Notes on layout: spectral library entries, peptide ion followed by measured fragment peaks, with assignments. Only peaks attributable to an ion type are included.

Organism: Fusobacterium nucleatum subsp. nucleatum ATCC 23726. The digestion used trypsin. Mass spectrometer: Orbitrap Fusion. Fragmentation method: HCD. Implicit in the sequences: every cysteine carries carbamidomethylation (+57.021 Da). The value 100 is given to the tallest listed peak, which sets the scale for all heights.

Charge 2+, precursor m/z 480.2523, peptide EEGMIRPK
102.055 20 a1
104.053 10 Imm-M
129.102 52 y1-H2O
130.086 11 y1-NH3
147.113 22 y1
226.155 12 y2-H2O
231.098 40 a2
241.082 35 b2-H2O
244.166 41 y2
259.093 7 b2
270.193 10 internal IR
298.104 16 b3-H2O
316.114 6 b3
351.210 9 y6++
383.241 10 y3-NH3
400.267 45 y3
406.726 9 y7-H2O++
458.256 17 internal GMIR
471.247 8 precursor-H2O++
496.325 6 y4-NH3
513.351 77 y4
644.392 15 y5
684.388 10 y6-NH3
698.330 8 b6-H2O
701.414 100 y6
830.454 8 y7
Confidence: 99%

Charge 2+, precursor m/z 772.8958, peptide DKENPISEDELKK
130.086 14 y1-NH3
147.113 29 y1
226.119 45 b2-H2O
242.187 7 internal LK
244.130 29 b2
275.208 26 y2
325.188 7 internal NPI
355.162 34 b3-H2O
373.173 40 b3
388.293 11 y3
461.153 13 internal SEDE
470.190 21 b4-NH3
487.216 20 b4
517.337 14 y4
529.792 9 y9++
542.248 12 internal PISED
632.366 10 y5
671.292 16 internal PISEDE
697.358 7 b6
715.385 8 y12++
784.379 15 b7
848.441 44 y7
961.526 18 y8
1028.461 10 b9
1040.570 7 y9-H2O
1058.580 100 y9
1157.505 8 b10
1172.623 28 y10
1283.658 7 y11-H2O
1301.668 21 y11
Confidence: 99%